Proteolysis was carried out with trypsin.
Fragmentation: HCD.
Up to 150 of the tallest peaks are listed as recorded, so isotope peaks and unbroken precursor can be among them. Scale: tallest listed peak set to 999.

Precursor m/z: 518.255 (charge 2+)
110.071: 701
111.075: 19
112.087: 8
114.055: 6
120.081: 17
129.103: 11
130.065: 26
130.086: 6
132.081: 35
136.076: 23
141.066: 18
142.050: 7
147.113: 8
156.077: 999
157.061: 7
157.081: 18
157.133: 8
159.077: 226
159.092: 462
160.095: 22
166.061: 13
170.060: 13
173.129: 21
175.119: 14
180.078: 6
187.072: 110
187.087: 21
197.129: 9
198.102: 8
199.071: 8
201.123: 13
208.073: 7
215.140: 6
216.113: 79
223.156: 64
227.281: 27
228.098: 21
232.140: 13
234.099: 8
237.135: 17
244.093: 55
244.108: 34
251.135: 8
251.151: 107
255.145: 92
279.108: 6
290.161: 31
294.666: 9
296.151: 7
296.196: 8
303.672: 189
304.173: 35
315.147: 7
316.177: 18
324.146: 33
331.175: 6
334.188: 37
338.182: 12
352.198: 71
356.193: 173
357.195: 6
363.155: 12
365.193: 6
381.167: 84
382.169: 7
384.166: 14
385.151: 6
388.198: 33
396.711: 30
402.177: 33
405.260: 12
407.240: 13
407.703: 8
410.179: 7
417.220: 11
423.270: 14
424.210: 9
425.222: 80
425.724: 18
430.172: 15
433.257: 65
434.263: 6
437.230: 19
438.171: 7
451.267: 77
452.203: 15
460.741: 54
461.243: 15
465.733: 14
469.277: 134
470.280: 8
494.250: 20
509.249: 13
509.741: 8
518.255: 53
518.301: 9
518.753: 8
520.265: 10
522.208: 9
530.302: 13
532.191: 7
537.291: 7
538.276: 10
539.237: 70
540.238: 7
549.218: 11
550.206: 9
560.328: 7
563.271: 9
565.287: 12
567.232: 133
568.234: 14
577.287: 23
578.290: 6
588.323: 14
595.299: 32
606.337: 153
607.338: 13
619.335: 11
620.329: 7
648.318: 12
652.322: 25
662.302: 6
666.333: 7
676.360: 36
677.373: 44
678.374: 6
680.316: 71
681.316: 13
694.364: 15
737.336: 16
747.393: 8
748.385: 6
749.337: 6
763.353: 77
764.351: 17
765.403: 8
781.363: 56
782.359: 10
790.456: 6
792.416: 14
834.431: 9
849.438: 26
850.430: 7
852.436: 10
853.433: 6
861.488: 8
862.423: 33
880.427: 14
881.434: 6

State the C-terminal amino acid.
Histidine, written H.

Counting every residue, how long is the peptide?
Its length is 9 residues.

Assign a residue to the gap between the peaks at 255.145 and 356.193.
The step is 101.048; threonine (T) has residue mass 101.048 and matches it.

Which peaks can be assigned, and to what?
y(1) 156.077, y(2) 255.145, y(3) 356.193, y(4) 469.277, y(5) 606.337, y(5)^2 303.672, y(6) 792.416, y(6)^2 396.711, y(7) 849.438, y(7)^2 425.222, y(8)^2 460.741, b(2) 187.072, b(3) 244.093, b(4) 430.172, b(5) 567.232, b(6) 680.316, b(7) 781.363, b(8) 880.427, y(2)-H2O 237.135, y(3)-H2O 338.182, y(4)-H2O 451.267, y(5)-H2O 588.323, y(5)-H2O^2 294.666, b(5)-H2O 549.218, b(6)-H2O 662.302, b(7)-H2O 763.353, b(8)-H2O 862.423, a(2) 159.077, a(4) 402.177, a(5) 539.237, a(6) 652.322, a(8) 852.436, parent-H2O^2 509.249, parent-NH3^2 509.741, parent^2 518.255, internal-TV-CO 173.129, internal-IT-H2O 197.129, internal-TV 201.123, internal-IT 215.140, internal-GW-CO 216.113, internal-HI-CO 223.156, internal-GW 244.108, internal-HI 251.151, internal-WH-CO 296.151, internal-AGW 315.147, internal-WH 324.146, internal-HIT-H2O 334.188, internal-HIT 352.198, internal-GWH 381.167, internal-WHI 437.230, internal-AGWH 452.203, internal-GWHI 494.250, internal-WHIT 538.276, imm(H) 110.071, imm(W) 159.092, imm(H) M+1 111.075, y(1) M+1 157.081, imm(W) M+1 160.095, y(5)^2 M+1 304.173, y(3) M+1 357.195, internal-GWH M+1 382.169, y(7)^2 M+1 425.724, y(8)^2 M+1 461.243, y(4) M+1 470.280, parent^2 M+1 518.753, a(5) M+1 540.238, b(5) M+1 568.234, y(5) M+1 607.338, b(6) M+1 681.316, b(7)-H2O M+1 764.351, b(7) M+1 782.359, a(8) M+1 853.433, b(8) M+1 881.434

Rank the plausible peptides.
  DAGWHITVH (0.99)

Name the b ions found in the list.
b2, b3, b4, b5, b6, b7 and b8.